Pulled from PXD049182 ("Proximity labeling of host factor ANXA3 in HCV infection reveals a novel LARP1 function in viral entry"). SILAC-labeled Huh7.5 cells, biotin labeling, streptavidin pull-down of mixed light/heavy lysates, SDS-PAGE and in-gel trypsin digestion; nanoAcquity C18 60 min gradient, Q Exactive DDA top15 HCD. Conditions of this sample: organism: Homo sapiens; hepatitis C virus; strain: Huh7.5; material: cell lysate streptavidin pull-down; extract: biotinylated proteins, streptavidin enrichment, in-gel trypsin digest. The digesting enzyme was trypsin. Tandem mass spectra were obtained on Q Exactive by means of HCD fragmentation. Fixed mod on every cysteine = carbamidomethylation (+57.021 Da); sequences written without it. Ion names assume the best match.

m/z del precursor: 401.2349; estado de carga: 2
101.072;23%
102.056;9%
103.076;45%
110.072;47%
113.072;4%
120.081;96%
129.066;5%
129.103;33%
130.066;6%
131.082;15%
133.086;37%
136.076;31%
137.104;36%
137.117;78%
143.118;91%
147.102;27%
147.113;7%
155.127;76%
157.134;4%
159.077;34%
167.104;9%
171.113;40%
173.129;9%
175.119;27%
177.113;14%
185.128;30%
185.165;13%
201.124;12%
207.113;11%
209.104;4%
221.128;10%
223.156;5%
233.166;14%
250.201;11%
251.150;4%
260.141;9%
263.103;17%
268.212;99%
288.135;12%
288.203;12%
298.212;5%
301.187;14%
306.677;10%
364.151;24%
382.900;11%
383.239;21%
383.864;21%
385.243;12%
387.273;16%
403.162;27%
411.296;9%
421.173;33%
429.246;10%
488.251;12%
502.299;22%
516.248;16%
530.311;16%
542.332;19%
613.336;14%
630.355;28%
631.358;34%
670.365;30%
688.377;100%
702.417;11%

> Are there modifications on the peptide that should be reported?
Yes. The peptide carries the following: a heavy SILAC label on K7.

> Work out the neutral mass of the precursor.
The neutral mass is 800.455 Da, from (m/z − 1.00728) × 2.

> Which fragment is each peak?
| m/z | ion |
|---|---|
| 120.081 | immonium F |
| 131.082 | internal GT-CO |
| 137.117 | y1-H2O |
| 143.118 | a2 |
| 155.127 | y1 |
| 159.077 | internal GT |
| 171.113 | b2 |
| 250.201 | y2-H2O |
| 263.103 | internal FD |
| 268.212 | y2 |
| 364.151 | internal TFD |
| 383.239 | y3 |
| 421.173 | internal GTFD |
| 516.248 | b5-H2O |
| 530.311 | y4 |
| 631.358 | y5 |
| 670.365 | y6-H2O |
| 688.377 | y6 |

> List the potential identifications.
IGTFDLK[+8.0142]
Confidence in the match: 99%

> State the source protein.
Delta(14)-sterol reductase LBR (LBR, Q14739, Homo sapiens), residues 378 to 384.

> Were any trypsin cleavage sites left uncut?
No, none.

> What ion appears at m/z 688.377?
m/z 688.377 corresponds to y6, i.e. the last 6 residues (GTFDLK), charge 1+.

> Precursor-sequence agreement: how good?
+3.6 ppm, based on a calculated m/z of 401.2335.